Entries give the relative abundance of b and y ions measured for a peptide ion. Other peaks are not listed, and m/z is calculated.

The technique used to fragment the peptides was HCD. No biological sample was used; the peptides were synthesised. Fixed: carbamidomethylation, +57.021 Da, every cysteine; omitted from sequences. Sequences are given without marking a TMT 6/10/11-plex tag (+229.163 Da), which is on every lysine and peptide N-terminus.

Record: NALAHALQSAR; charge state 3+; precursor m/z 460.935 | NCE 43
```
mz 175.119 intens 39 (y1)
mz 246.156 intens 5 (y2)
mz 333.188 intens 11 (y3)
mz 344.213 intens 37 (b1)
mz 368.719 intens 14 (b5²⁺)
mz 391.717 intens 3 (y7²⁺)
mz 404.237 intens 9 (b6²⁺)
mz 415.250 intens 100 (b2)
mz 461.247 intens 21 (y4)
mz 528.334 intens 96 (b3)
mz 574.331 intens 31 (y5)
mz 599.371 intens 83 (b4)
mz 645.368 intens 39 (y6)
mz 782.427 intens 8 (y7)
```

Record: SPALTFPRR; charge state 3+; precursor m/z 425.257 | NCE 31
```
mz 175.119 intens 46 (y1)
mz 214.640 intens 17 (y3²⁺)
mz 288.174 intens 11 (y4²⁺)
mz 317.202 intens 25 (b1)
mz 331.220 intens 2 (y2)
mz 338.698 intens 12 (y5²⁺)
mz 395.240 intens 6 (y6²⁺)
mz 428.273 intens 40 (y3)
mz 430.759 intens 2 (y7²⁺)
mz 479.285 intens 39 (y8²⁺)
mz 485.292 intens 100 (b3)
mz 550.327 intens 18 (b8²⁺)
mz 575.341 intens 12 (y4)
mz 598.376 intens 51 (b4)
mz 676.389 intens 15 (y5)
mz 699.424 intens 31 (b5)
mz 789.473 intens 3 (y6)
mz 846.492 intens 5 (b6)
mz 860.510 intens 2 (y7)
mz 957.563 intens 2 (y8)
```

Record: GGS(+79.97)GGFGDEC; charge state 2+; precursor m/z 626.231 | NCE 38
```
mz 179.048 intens 100 (y1)
mz 287.192 intens 5 (b1)
mz 308.091 intens 5 (y2)
mz 344.213 intens 4 (b2)
mz 625.254 intens 15 (b5)
mz 772.323 intens 8 (b6)
mz 944.371 intens 10 (b8)
```

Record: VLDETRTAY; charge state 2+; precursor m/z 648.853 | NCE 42
```
mz 182.081 intens 20 (y1)
mz 253.118 intens 7 (y2)
mz 329.239 intens 44 (b1)
mz 354.166 intens 1 (y3)
mz 442.323 intens 23 (b2)
mz 472.274 intens 12 (b6²⁺)
mz 510.267 intens 7 (y4)
mz 522.798 intens 3 (b7²⁺)
mz 557.350 intens 100 (b3)
mz 611.315 intens 46 (y5)
mz 686.392 intens 57 (b4)
mz 740.357 intens 49 (y6)
mz 787.440 intens 17 (b5)
mz 855.384 intens 10 (y7)
mz 968.468 intens 22 (y8)
```

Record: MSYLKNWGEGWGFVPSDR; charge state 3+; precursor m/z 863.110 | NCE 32
```
mz 175.119 intens 100 (y1)
mz 361.211 intens 27 (b1)
mz 448.243 intens 15 (b2)
mz 474.231 intens 66 (y4)
mz 541.328 intens 25 (b5²⁺)
mz 573.299 intens 13 (y5)
mz 598.349 intens 43 (b6²⁺)
mz 611.306 intens 11 (b3)
mz 691.389 intens 29 (b7²⁺)
mz 719.899 intens 24 (b8²⁺)
mz 724.390 intens 10 (b4)
mz 777.389 intens 29 (y7)
mz 784.421 intens 49 (b9²⁺)
mz 812.932 intens 24 (b10²⁺)
mz 905.971 intens 17 (b11²⁺)
mz 932.471 intens 11 (y14²⁺)
mz 934.482 intens 23 (b12²⁺)
mz 963.468 intens 9 (y8)
mz 1008.016 intens 30 (b13²⁺)
mz 1020.490 intens 24 (y9)
mz 1057.550 intens 37 (b14²⁺)
mz 1070.544 intens 7 (y16²⁺)
mz 1114.060 intens 17 (y17²⁺)
mz 1206.554 intens 24 (y11)
mz 1207.106 intens 27 (b17²⁺)
```

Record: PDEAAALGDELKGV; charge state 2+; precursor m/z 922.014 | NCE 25
```
mz 442.250 intens 61 (b2)
mz 532.366 intens 17 (y3)
mz 571.292 intens 23 (b3)
mz 642.330 intens 16 (b4)
mz 645.450 intens 20 (y4)
mz 713.367 intens 20 (b5)
mz 774.492 intens 42 (y5)
mz 784.404 intens 29 (b6)
mz 834.964 intens 100 (b12²⁺)
mz 863.475 intens 20 (b13²⁺)
mz 889.519 intens 6 (y6)
mz 897.488 intens 37 (b7)
mz 946.541 intens 36 (y7)
mz 1059.625 intens 18 (y8)
mz 1069.536 intens 40 (b9)
mz 1130.662 intens 19 (y9)
mz 1198.579 intens 9 (b10)
mz 1201.699 intens 10 (y10)
mz 1272.736 intens 14 (y11)
mz 1401.779 intens 29 (y12)
```

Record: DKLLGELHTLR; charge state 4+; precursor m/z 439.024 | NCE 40
```
mz 175.119 intens 39 (y1)
mz 263.658 intens 29 (y4²⁺)
mz 288.203 intens 15 (y2)
mz 320.200 intens 4 (y5²⁺)
mz 345.197 intens 13 (b1)
mz 351.731 intens 27 (b2²⁺)
mz 389.251 intens 64 (y3)
mz 408.273 intens 46 (b3²⁺)
mz 413.233 intens 1 (y7²⁺)
mz 464.815 intens 31 (b4²⁺)
mz 493.326 intens 67 (b5²⁺)
mz 526.310 intens 36 (y4)
mz 526.992 intens 1 (b10³⁺)
mz 557.847 intens 100 (b6²⁺)
mz 614.389 intens 10 (b7²⁺)
mz 639.394 intens 6 (y5)
mz 702.455 intens 1 (b2)
mz 768.436 intens 2 (y6)
mz 825.458 intens 8 (y7)
mz 938.542 intens 3 (y8)
mz 1114.687 intens 2 (b6)
```

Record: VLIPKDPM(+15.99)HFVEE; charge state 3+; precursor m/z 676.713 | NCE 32
```
mz 148.060 intens 2 (y1)
mz 277.103 intens 2 (y2)
mz 329.239 intens 4 (b1)
mz 376.171 intens 2 (y3)
mz 442.323 intens 5 (b2)
mz 505.362 intens 4 (b5²⁺)
mz 523.240 intens 2 (y4)
mz 555.407 intens 8 (b3)
mz 562.876 intens 100 (b6²⁺)
mz 611.402 intens 3 (b7²⁺)
mz 660.299 intens 4 (y5)
mz 684.920 intens 35 (b8²⁺)
mz 737.366 intens 1 (y10²⁺)
mz 753.449 intens 10 (b9²⁺)
mz 826.984 intens 2 (b10²⁺)
mz 850.450 intens 1 (y12²⁺)
```

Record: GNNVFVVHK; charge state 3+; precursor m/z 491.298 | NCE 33
```
mz 257.171 intens 76 (y2²⁺)
mz 306.705 intens 27 (y3²⁺)
mz 356.239 intens 9 (y4²⁺)
mz 376.276 intens 75 (y1)
mz 401.235 intens 5 (b2)
mz 429.774 intens 5 (y5²⁺)
mz 479.308 intens 2 (y6²⁺)
mz 513.335 intens 100 (y2)
mz 515.278 intens 63 (b3)
mz 612.403 intens 48 (y3)
mz 614.346 intens 69 (b4)
mz 711.471 intens 21 (y4)
mz 761.414 intens 59 (b5)
mz 858.540 intens 9 (y5)
mz 860.483 intens 35 (b6)
mz 959.551 intens 15 (b7)
```

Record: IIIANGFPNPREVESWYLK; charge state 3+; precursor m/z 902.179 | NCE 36
```
mz 343.254 intens 100 (b1)
mz 376.276 intens 91 (y1)
mz 456.338 intens 73 (b2)
mz 489.360 intens 36 (y2)
mz 569.422 intens 45 (b3)
mz 640.460 intens 27 (b4)
mz 652.423 intens 27 (y3)
mz 711.925 intens 9 (b11²⁺)
mz 754.502 intens 18 (b5)
mz 768.425 intens 18 (y10²⁺)
mz 811.524 intens 27 (b6)
mz 838.502 intens 18 (y4)
mz 890.501 intens 18 (b14²⁺)
mz 925.534 intens 27 (y5)
mz 934.017 intens 9 (b15²⁺)
mz 958.592 intens 45 (b7)
mz 976.017 intens 18 (y14²⁺)
mz 1027.057 intens 9 (b16²⁺)
mz 1033.039 intens 27 (y15²⁺)
mz 1054.577 intens 18 (y6)
mz 1068.557 intens 45 (y16²⁺)
mz 1108.589 intens 9 (b17²⁺)
mz 1125.099 intens 45 (y17²⁺)
mz 1165.131 intens 18 (b18²⁺)
mz 1169.688 intens 9 (b9)
mz 1181.641 intens 64 (y18²⁺)
mz 1282.688 intens 9 (y8)
```

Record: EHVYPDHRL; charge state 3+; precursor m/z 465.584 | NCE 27
```
mz 213.135 intens 2 (y3²⁺)
mz 248.639 intens 18 (b2²⁺)
mz 298.174 intens 49 (b3²⁺)
mz 319.174 intens 44 (y5²⁺)
mz 359.213 intens 5 (b1)
mz 379.705 intens 28 (b4²⁺)
mz 400.706 intens 21 (y6²⁺)
mz 425.262 intens 52 (y3)
mz 428.232 intens 6 (b5²⁺)
mz 450.240 intens 3 (y7²⁺)
mz 485.745 intens 5 (b6²⁺)
mz 496.272 intens 90 (b2)
mz 540.289 intens 8 (y4)
mz 595.340 intens 62 (b3)
mz 637.342 intens 100 (y5)
mz 758.403 intens 16 (b4)
mz 800.405 intens 18 (y6)
mz 899.473 intens 1 (y7)
```

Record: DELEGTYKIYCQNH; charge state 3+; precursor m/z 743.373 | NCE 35
```
mz 156.077 intens 100 (y1)
mz 270.120 intens 21 (y2)
mz 345.197 intens 23 (b1)
mz 398.178 intens 3 (y3)
mz 474.240 intens 21 (b2)
mz 558.209 intens 7 (y4)
mz 587.324 intens 13 (b3)
mz 596.311 intens 1 (y7²⁺)
mz 697.882 intens 72 (b8²⁺)
mz 716.366 intens 17 (b4)
mz 721.272 intens 7 (y5)
mz 728.366 intens 4 (y9²⁺)
mz 754.424 intens 40 (b9²⁺)
mz 773.388 intens 9 (b5)
mz 834.356 intens 2 (y6)
mz 835.956 intens 23 (b10²⁺)
mz 874.436 intens 8 (b6)
mz 915.971 intens 11 (b11²⁺)
mz 980.000 intens 11 (b12²⁺)
mz 1037.022 intens 16 (b13²⁺)
mz 1037.499 intens 30 (b7)
```

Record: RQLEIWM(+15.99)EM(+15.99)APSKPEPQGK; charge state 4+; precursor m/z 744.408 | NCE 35
```
mz 193.639 intens 1 (b1²⁺)
mz 257.669 intens 3 (b2²⁺)
mz 314.211 intens 2 (b3²⁺)
mz 329.708 intens 19 (y4²⁺)
mz 376.276 intens 9 (y1)
mz 378.732 intens 33 (b4²⁺)
mz 386.271 intens 4 (b1)
mz 433.297 intens 23 (y2)
mz 435.274 intens 16 (b5²⁺)
mz 442.756 intens 3 (y6²⁺)
mz 475.954 intens 7 (y9³⁺)
mz 499.633 intens 1 (y10³⁺)
mz 528.314 intens 27 (b6²⁺)
mz 561.356 intens 7 (y3)
mz 601.831 intens 16 (b7²⁺)
mz 621.385 intens 12 (y7²⁺)
mz 627.414 intens 3 (b3)
mz 658.409 intens 78 (y4)
mz 664.901 intens 8 (y8²⁺)
mz 666.353 intens 25 (b8²⁺)
mz 697.709 intens 4 (b13³⁺)
mz 713.427 intens 100 (y9²⁺)
mz 739.870 intens 13 (b9²⁺)
mz 748.945 intens 36 (y10²⁺)
mz 756.457 intens 19 (b4)
mz 773.074 intens 5 (b15³⁺)
mz 775.389 intens 4 (b10²⁺)
mz 787.451 intens 6 (y5)
mz 822.463 intens 6 (y11²⁺)
mz 869.541 intens 20 (b5)
mz 884.504 intens 55 (y6)
mz 886.984 intens 7 (y12²⁺)
mz 960.502 intens 2 (y13²⁺)
mz 1046.060 intens 2 (b13²⁺)
mz 1055.620 intens 10 (b6)
mz 1202.655 intens 2 (b7)
mz 1331.698 intens 4 (b8)
mz 1425.847 intens 3 (y9)
```

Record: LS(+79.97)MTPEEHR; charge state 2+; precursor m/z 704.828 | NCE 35
```
mz 175.119 intens 100 (y1)
mz 312.178 intens 100 (y2)
mz 343.254 intens 40 (b1)
mz 441.220 intens 26 (y3)
mz 510.253 intens 8 (b2)
mz 667.316 intens 40 (y5)
mz 768.363 intens 13 (y6)
mz 899.404 intens 22 (y7)
mz 968.436 intens 37 (b6)
mz 1097.479 intens 5 (b7)
mz 1234.538 intens 4 (b8)
```